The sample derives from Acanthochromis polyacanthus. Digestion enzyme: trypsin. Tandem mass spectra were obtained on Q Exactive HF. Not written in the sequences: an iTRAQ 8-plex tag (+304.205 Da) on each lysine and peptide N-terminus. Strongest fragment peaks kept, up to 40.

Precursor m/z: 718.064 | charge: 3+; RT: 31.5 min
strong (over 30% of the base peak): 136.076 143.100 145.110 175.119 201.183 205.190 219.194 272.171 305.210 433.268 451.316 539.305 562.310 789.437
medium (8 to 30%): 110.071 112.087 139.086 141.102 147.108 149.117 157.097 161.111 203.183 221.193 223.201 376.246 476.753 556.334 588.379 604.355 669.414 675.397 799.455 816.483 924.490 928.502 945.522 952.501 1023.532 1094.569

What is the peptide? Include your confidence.
QELNYAALEFIGARPR - high

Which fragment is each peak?
imm Y (136.076), b4 (789.437), y1 (175.119), b1 (433.268), y2 (272.171), b2 (562.310), intact tag (305.210), y5-NH3 (539.305), y5 (556.334), b3 (675.397), b7 (1094.569), y7-NH3 (799.455), b5 (952.501), y7 (816.483), b6 (1023.532), y8-NH3 (928.502), y6 (669.414), imm R-NH3 (112.087), y8 (945.522)

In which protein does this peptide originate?
Myelin associated glycoprotein (A0A3Q1EX40), residues 615 to 630; number of other genes with the same peptide: 1.

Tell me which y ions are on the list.
y1, y2, y5, y6, y7 and y8.

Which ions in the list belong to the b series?
b1, b2, b3, b4, b5, b6 and b7.